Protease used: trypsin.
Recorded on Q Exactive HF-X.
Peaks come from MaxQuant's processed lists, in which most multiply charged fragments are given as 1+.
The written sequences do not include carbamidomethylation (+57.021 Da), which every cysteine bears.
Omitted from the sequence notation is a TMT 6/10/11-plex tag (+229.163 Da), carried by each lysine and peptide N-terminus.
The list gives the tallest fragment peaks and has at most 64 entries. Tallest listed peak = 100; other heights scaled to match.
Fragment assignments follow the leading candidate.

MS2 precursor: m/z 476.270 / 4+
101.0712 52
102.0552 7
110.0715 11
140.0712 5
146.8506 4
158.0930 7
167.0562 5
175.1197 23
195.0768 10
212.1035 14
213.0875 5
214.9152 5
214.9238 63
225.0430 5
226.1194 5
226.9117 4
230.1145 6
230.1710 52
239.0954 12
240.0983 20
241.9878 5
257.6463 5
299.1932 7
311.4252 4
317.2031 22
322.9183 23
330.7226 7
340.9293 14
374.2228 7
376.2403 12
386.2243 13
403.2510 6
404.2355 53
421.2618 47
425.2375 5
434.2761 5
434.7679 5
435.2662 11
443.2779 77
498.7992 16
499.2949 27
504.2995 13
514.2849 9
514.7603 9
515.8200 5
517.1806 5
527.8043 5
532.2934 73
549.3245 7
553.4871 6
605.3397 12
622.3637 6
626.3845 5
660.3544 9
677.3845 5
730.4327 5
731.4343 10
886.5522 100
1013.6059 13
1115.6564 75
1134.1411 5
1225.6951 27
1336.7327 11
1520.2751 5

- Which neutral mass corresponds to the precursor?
  Subtract 1.00728 from the m/z and multiply the result by 4: 1901.051 Da.

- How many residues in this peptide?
  The peptide is 12 residues long.

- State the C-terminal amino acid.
  It is arginine (R).

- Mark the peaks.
  175.1197: y1 +R, 330.7226: y3^2 +KQ, 443.2779: y5^2 +PQ, 1013.6059: y6 +Q, 317.2031: b1 +S, 404.2355: b2 +S, 532.2934: b3 +Q, 660.3544: b4 +Q, 158.0930: y1-NH3, 434.7679: y5-NH3^2, 498.7992: y6-NH3^2, 1225.6951: y8-NH3, 386.2243: b2-H2O, 514.2849: b3-H2O, 376.2403: a2, 504.2995: a3, 101.0712: imm Q, 230.1710: cleaved tag

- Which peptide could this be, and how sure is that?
  SSQQQTQPQKQR (99%)

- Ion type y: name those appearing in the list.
  y1, y3, y5 and y6.

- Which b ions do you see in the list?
  b1, b2, b3 and b4.